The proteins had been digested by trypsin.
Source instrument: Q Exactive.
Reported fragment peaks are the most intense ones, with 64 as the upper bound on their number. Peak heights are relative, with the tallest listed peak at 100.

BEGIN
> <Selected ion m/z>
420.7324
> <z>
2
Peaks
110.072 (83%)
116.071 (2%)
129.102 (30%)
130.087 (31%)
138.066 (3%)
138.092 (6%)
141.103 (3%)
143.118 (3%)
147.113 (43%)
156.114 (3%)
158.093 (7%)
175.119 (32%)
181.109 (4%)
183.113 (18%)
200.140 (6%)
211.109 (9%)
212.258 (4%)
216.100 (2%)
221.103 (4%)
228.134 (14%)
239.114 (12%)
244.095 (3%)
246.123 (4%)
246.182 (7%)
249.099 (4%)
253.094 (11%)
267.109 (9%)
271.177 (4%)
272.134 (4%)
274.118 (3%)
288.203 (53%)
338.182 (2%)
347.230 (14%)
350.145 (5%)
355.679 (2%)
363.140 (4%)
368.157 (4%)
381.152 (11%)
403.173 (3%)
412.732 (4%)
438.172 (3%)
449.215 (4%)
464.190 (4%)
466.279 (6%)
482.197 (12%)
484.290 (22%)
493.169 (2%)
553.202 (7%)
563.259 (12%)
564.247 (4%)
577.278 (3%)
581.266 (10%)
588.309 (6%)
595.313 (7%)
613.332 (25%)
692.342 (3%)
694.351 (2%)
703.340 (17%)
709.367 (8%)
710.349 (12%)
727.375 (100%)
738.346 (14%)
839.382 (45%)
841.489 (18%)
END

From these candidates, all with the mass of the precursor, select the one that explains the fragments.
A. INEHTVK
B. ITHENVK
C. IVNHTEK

A, sequence INEHTVK. How many b and y ions match? 8 for A, 4 for B and 3 for C.

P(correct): 0.99
Fragment annotation: 110.072 [immonium H], 129.102 [y1-H2O], 130.087 [y1-NH3], 147.113 [y1], 200.140 [a2], 211.109 [b2-NH3], 216.100 [int(NE-CO)], 221.103 [int(HT-H2O)], 228.134 [b2], 239.114 [int(HT)], 244.095 [int(NE)], 246.182 [y2], 249.099 [int(EH-H2O)], 267.109 [int(EH)], 338.182 [int(HTV)], 347.230 [y3], 350.145 [int(EHT-H2O)], 355.679 [y6-NH3^2], 363.140 [int(NEH-H2O)], 368.157 [int(EHT)], 381.152 [int(NEH)], 466.279 [y4-H2O], 482.197 [int(NEHT)], 484.290 [y4], 577.278 [b5-H2O], 613.332 [y5], 694.351 [b6], 709.367 [y6-H2O], 710.349 [y6-NH3], 727.375 [y6]